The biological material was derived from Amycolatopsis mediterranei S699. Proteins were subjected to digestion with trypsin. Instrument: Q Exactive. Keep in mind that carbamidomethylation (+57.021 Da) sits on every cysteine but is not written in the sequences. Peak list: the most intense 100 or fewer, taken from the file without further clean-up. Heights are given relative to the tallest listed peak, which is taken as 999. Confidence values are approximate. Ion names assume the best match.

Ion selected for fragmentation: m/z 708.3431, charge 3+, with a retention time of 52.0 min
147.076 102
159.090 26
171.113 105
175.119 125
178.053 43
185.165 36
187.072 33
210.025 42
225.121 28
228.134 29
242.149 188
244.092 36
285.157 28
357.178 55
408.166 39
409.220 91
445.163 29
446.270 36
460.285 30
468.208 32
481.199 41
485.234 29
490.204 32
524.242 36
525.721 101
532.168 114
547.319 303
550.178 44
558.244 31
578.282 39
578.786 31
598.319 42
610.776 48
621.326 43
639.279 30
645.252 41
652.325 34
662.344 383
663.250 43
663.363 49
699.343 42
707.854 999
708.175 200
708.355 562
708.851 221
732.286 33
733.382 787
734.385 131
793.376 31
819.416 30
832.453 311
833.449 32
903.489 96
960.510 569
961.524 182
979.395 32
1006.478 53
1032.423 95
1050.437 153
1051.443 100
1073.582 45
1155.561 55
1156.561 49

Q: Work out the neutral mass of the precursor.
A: (m/z − 1.00728) × 3 = 2122.007 Da.

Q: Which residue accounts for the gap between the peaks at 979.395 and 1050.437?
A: Gap 71.042: alanine (A), residue mass 71.037.

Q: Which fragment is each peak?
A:
mz,ion
175.119,y1
460.285,y4
547.319,y5
662.344,y6
733.382,y7
832.453,y8
903.489,y9
960.510,y10
1073.582,y11
550.178,b5
979.395,b9
1050.437,b10
532.168,b5-H2O
645.252,b6-H2O
732.286,b7-H2O
1032.423,b10-H2O
171.113,int. LG
187.072,int. GE
228.134,int. GAV
242.149,int. ALG
357.178,int. AVAD
734.385,y7 13C
833.449,y8 13C
1051.443,b10 13C

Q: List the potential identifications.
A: ESGEM(ox)ISTQALGAVADSSVVR (prob. 90%)

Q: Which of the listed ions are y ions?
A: y1, y4, y5, y6, y7, y8, y9, y10 and y11.

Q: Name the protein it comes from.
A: YCII-related domain-containing protein (RAM_35290, A0A9R0P3I4), residues 38 to 58.